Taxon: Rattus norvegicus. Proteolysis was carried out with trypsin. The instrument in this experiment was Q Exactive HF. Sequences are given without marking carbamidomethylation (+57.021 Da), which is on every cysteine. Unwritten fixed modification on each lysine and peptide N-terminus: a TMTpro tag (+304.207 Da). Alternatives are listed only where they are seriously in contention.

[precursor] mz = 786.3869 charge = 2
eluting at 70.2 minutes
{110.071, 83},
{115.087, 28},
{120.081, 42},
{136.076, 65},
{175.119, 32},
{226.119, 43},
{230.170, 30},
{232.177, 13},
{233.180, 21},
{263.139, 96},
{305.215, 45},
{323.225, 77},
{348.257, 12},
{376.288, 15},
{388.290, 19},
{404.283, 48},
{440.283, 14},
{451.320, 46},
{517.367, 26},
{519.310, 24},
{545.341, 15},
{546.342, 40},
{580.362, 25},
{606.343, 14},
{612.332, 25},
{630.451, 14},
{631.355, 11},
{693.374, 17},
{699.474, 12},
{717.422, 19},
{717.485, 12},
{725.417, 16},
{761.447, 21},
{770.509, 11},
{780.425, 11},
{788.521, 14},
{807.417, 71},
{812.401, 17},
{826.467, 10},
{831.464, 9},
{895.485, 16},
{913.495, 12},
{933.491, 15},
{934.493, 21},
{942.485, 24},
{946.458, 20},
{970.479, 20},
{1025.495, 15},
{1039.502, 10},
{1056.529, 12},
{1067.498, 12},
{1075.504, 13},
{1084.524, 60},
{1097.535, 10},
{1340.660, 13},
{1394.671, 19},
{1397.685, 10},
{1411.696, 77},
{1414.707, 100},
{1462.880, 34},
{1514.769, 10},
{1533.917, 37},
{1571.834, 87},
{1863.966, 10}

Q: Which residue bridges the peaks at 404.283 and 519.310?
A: The two peaks differ by 115.027; this matches aspartate (D), residue mass 115.027.

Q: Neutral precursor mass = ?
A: 1570.759 Da = 2 × (m/z − 1.00728).

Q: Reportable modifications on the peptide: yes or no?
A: No.

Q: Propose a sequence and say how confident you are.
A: {"VDSSNYNPQPF": 0.99}

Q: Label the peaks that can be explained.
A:
120.081  imm F
136.076  imm Y
263.139  y(2)
305.215  whole tag
376.288  a(1)
404.283  b(1)
519.310  b(2)
606.343  b(3)
693.374  b(4)
807.417  b(5)
942.485  a(6)
970.479  b(6)
1056.529  a(7)
1067.498  b(7)-17
1084.524  b(7)

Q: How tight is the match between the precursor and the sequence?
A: Calculation gives m/z 786.3867, hence an error of +0.3 ppm.

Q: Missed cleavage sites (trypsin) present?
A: Missed sites: 0.

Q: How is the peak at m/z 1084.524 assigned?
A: The peak at m/z 1084.524 belongs to b(7), i.e. the first 7 residues (VDSSNYN), charge 1+.

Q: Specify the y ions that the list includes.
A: y2.